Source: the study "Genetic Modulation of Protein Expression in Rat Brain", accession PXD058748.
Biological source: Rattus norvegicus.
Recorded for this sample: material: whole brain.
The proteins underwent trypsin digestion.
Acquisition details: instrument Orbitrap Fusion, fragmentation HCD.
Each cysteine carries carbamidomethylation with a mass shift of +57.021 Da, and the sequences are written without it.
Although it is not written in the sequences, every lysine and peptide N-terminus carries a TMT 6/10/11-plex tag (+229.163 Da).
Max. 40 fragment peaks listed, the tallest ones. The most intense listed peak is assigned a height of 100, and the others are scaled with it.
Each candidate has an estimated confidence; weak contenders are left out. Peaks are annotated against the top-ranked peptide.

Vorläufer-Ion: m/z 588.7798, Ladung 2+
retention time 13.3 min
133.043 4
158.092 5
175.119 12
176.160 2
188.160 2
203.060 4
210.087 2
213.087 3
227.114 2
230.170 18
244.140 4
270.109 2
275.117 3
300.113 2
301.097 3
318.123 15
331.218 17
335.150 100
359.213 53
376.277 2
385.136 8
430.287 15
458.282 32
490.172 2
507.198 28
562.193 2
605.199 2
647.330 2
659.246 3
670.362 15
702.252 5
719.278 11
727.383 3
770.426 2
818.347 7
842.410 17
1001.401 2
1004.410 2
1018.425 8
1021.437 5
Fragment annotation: y1 175.119 | y2 335.150 | y4 507.198 | y6 719.278 | y7 818.347 | b1 359.213 | b2 458.282 | b4 670.362 | b5 727.383 | b6 842.410 | y1-NH3 158.092 | y2-NH3 318.123 | y4-NH3 490.172 | y5-NH3 605.199 | y6-NH3 702.252 | a1 331.218 | a2 430.287 | int PD 213.087 | int PDG 270.109 | int PDGD 385.136 | imm. C(cam) 133.043 | whole tag 230.170
Suggested sequence: EVPDGDCR 99%
Molecular formula: C44[13C]4H78N13[15N]O18S
Calculated mass: 1175.5444 Da
Mass error: +0.6 ppm
Backbone bonds with an ion: 6 of 7
From protein: Fascin (Fscn1, P85845)